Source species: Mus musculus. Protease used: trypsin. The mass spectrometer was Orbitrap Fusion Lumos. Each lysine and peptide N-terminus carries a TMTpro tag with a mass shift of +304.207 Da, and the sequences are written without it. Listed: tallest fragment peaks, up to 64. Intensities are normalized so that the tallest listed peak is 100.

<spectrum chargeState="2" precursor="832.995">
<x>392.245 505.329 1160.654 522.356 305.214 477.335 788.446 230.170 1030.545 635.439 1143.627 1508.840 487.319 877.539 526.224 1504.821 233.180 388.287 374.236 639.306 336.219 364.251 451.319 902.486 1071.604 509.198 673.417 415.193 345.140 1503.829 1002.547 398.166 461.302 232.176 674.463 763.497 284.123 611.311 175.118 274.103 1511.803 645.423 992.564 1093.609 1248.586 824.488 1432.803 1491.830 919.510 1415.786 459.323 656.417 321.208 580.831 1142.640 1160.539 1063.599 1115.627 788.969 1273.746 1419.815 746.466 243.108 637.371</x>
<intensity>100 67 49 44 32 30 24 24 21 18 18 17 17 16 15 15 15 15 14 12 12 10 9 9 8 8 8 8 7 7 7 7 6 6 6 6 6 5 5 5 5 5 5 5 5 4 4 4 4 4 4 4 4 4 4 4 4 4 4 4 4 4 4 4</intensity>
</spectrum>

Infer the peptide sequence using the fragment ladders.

Precursor m/z 832.995 at 2+ works out to 1663.975 Da neutral mass.

Here is the y series, read from the C-terminus and starting from water plus a proton (19.018):
y2 522.356: +503.338 = a gap (could be A + K(+304.21), in either order)
y3 635.439: +113.083 = L/I
y4 763.497: +128.058 = Q
y5 877.539: +114.042 = N
y6 992.564: +115.025 = D
y7 1063.599: +71.035 = A
y8 1160.654: +97.055 = P
y9 1273.746: +113.092 = L/I
What remains between the final y ion and the whole peptide (MH+)? 391.24 = S with the terminal +304.21

Reading from the N-terminal end, the b series starts at a proton (1.007):
b1 392.245: +391.238 = S with the terminal +304.21
b2 505.329: +113.084 = L/I
b4 673.417: +168.088 = a gap (could be A + P, in either order)
b5 788.446: +115.029 = D
b6 902.486: +114.040 = N
b7 1030.545: +128.059 = Q
b8 1143.627: +113.082 = L/I
The whole peptide (MH+ - H2O) lies 503.35 above the last b ion, matching a gap (could be A + K(+304.21), in either order)

Partial sequence: SLPADNQL[503.338 Da]. Each L may be isoleucine.

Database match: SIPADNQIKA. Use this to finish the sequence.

503.338 = K[TMTpro]A (calculated 503.339)
Whole peptide: calculated 1663.975 Da, measured 1663.975.

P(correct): 99%
Fragment assignments:
243.108 NQ internal
284.123 PAD internal
305.214 intact tag
364.251 a1
392.245 b1
398.166 PADN internal
477.335 a2
487.319 b2-H2O
505.329 b2
522.356 y2
526.224 PADNQ internal
580.831 y8²⁺
635.439 y3
637.371 y9²⁺
639.306 PADNQI internal
645.423 a4
673.417 b4
746.466 y4-NH3
763.497 y4
788.446 b5
877.539 y5
902.486 b6
992.564 y6
1002.547 a7
1030.545 b7
1063.599 y7
1115.627 a8
1142.640 y8-H2O
1143.627 b8
1160.654 y8
1273.746 y9